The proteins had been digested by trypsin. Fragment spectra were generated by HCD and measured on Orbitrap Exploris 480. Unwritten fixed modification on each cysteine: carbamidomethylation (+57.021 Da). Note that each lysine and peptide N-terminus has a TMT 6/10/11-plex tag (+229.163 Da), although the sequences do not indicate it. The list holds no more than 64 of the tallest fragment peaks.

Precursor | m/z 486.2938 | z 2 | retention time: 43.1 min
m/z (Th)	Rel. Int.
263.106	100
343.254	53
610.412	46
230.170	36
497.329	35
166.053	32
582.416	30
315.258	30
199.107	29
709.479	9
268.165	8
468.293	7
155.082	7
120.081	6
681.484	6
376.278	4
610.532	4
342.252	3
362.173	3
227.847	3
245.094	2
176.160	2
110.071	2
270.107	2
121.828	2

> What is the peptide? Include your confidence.
1) IPGIVPM(ox): 0.98

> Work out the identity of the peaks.
166.053: y1, 263.106: y2, 362.173: y3, 343.254: b1, 497.329: b3, 610.412: b4, 709.479: b5, 199.107: y2-CH4SO, 245.094: y2-H2O, 315.258: a1, 582.416: a4, 681.484: a5, 155.082: int(PG), 268.165: int(PGI), 230.170: intact tag